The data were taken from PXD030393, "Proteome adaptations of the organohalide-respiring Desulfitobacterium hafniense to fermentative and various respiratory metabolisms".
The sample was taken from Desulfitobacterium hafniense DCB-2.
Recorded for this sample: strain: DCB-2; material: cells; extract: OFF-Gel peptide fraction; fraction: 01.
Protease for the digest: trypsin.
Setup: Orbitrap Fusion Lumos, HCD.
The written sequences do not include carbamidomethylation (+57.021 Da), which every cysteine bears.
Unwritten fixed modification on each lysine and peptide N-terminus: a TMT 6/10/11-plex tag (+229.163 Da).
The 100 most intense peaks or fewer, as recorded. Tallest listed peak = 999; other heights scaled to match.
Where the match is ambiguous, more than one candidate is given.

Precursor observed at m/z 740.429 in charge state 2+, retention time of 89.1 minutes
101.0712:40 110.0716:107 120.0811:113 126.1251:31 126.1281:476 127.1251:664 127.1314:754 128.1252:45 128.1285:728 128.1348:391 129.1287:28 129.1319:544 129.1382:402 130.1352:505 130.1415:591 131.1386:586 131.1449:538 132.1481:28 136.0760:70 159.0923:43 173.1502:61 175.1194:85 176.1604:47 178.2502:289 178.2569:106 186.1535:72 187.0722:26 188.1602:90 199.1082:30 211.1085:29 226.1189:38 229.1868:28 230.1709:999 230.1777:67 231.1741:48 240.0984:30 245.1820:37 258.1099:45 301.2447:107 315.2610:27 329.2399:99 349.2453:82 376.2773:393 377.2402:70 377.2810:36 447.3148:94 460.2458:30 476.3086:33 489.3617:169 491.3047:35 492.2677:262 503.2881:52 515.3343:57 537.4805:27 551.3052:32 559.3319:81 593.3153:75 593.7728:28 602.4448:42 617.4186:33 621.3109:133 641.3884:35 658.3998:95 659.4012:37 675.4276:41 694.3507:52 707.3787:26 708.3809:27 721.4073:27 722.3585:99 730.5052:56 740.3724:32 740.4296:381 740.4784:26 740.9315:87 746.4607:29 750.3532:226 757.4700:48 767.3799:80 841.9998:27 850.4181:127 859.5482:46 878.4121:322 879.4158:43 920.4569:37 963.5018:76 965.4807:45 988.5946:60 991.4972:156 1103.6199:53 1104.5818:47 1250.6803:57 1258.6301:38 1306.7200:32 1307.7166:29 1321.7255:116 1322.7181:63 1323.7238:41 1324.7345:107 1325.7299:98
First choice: FDEEQILK [0.99]
Formula: C62[13C]8H112N12[15N]2O20; Source protein: 2-succinylbenzoate--CoA ligase (menE, B8FTZ1); Observed mass: 1478.843 Da; Stretches of unproven order: none
Labelled peaks: 376.2773 y1, 489.3617 y2, 602.4448 y3, 730.5052 y4, 859.5482 y5, 988.5946 y6, 1103.6199 y7, 377.2402 b1, 492.2677 b2, 621.3109 b3, 750.3532 b4, 878.4121 b5, 991.4972 b6, 1104.5818 b7, 349.2453 a1, 593.3153 a3, 722.3585 a4, 850.4181 a5, 963.5018 a6, 740.4296 parent^2, 101.0712 Imm-Q, 120.0811 Imm-F, 230.1709 tag ion, 126.1251 reporter, 126.1281 reporter, 127.1251 reporter, 127.1314 reporter, 128.1252 reporter, 128.1285 reporter, 128.1348 reporter, 129.1287 reporter, 129.1319 reporter, 129.1382 reporter, 130.1352 reporter, 130.1415 reporter, 131.1386 reporter, 131.1449 reporter, 132.1481 reporter M+1, 231.1741 tag ion M+1, 377.2810 y1 M+1, 740.9315 parent^2 M+1, 879.4158 b5 M+1